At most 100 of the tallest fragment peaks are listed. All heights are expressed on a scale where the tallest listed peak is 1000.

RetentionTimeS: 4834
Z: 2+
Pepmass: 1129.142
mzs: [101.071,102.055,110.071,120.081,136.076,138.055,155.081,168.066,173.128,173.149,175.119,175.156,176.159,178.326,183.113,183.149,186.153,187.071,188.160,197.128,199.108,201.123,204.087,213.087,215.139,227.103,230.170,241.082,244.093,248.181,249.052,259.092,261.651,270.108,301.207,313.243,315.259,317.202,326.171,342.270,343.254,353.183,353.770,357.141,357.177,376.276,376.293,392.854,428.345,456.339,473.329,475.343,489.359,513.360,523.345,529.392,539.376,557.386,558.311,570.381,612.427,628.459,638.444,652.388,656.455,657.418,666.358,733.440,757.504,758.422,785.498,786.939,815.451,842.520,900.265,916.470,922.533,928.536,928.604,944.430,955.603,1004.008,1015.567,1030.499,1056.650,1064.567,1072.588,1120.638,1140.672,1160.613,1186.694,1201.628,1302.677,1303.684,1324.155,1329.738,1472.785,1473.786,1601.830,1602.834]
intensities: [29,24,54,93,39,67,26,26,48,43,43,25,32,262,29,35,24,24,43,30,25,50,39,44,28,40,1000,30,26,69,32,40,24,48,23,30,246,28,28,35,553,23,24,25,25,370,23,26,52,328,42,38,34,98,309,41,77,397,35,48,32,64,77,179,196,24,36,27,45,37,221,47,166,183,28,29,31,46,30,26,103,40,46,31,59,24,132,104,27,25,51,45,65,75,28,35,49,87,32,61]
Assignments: 102.06 imm(E), 120.08 imm(F), 136.08 imm(Y), 173.13 internal TV-CO, 183.11 internal TV-H2O, 187.07 internal EG, 197.13 internal LT-H2O, 201.12 internal TV, 215.14 internal LT, 230.17 tag ion, 315.26 a1, 343.25 b1, 376.28 y1, 428.35 a2, 456.34 b2, 523.35 y2, 529.39 a3, 539.38 b3-H2O, 557.39 b3, 628.46 a4, 638.44 b4-H2O, 652.39 y3, 656.46 b4, 757.50 a5, 785.50 b5, 815.45 y4, 842.52 b6, 928.54 y5, 955.60 b7, 1015.57 y6, 1056.65 b8, 1072.59 y7, 1120.64 precursor-NH3++, 1201.63 y8, 1302.68 y9, 1303.68 y9 13C, 1329.74 b11, 1472.79 y11, 1473.79 y11 13C, 1601.83 y12, 1602.83 y12 13C
Candidates:
1. (tmt)-ILTVEGLTEGSLYEFK(tmt), very high
Elemental formula: C99[13C]8H171N19[15N]2O31
Intensity explained: 72%
Bonds covered: 15 of 15
Source protein: Myomesin 2 (Myom2, Q14BI5)
Protein positions: 769-784

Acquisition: Taxon: Mus musculus. The digestion used trypsin. Instrument | Orbitrap Fusion Lumos.